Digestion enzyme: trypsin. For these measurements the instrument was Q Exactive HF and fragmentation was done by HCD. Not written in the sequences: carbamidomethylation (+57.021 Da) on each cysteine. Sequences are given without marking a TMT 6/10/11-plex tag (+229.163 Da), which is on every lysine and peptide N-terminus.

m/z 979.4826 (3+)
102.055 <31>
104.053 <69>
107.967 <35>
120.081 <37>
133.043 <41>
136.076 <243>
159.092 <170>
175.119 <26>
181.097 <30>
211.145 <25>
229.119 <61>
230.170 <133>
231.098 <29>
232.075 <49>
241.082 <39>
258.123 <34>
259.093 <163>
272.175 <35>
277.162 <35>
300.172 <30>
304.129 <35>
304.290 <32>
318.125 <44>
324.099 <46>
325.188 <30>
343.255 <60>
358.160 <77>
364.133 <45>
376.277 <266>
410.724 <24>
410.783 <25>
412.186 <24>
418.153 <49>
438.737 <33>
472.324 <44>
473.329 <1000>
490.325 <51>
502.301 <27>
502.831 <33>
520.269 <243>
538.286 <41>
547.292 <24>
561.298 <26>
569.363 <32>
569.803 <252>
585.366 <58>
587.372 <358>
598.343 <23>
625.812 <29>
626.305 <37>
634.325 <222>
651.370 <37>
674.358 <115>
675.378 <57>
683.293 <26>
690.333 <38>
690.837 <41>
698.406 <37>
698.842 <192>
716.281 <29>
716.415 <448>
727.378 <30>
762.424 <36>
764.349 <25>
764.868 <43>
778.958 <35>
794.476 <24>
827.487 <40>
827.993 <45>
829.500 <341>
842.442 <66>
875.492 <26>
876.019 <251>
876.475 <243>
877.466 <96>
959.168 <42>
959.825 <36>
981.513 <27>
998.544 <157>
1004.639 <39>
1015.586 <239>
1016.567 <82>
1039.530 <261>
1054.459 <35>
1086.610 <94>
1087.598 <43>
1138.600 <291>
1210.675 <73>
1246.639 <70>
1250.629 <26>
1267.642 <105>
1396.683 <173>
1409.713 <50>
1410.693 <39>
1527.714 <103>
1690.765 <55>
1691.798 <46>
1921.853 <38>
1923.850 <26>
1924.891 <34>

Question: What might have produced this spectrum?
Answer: LSGTSSNYVEEMYCAWLENPK 99%

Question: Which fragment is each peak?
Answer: 102.055 = immonium E; 104.053 = immonium M; 133.043 = immonium C(cam); 136.076 = immonium Y; 159.092 = immonium W; 229.119 = internal-VE; 230.170 = intact tag; 231.098 = internal-EE-28; 232.075 = internal-CA; 241.082 = internal-EE-18; 258.123 = internal-AW; 259.093 = internal-EE; 272.175 = internal-WL-28; 300.172 = internal-WL; 324.099 = internal-YC; 343.255 = b(1); 358.160 = internal-VEE; 376.277 = y(1); 418.153 = internal-CAW; 473.329 = y(2); 569.363 = y(3)-18; 587.372 = y(3); 675.378 = b(5); 698.406 = y(4)-18; 716.415 = y(4); 762.424 = b(6); 829.500 = y(5); 876.475 = b(7); 998.544 = y(6)-17; 1015.586 = y(6); 1039.530 = b(8); 1086.610 = y(7); 1138.600 = b(9); 1246.639 = y(8); 1250.629 = b(10)-17; 1267.642 = b(10); 1396.683 = b(11); 1409.713 = y(9); 1527.714 = b(12); 1690.765 = b(13); 1921.853 = b(15)

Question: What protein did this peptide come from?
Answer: 2-oxoglutarate dehydrogenase complex component E1 (Ogdh, Q5XI78), residues 50 to 70.

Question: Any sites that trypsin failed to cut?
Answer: No, none.

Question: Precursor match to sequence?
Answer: m/z (calc) = 979.4785; error = +4.1 ppm.

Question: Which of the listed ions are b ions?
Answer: b1, b5, b6, b7, b8, b9, b10, b11, b12, b13 and b15.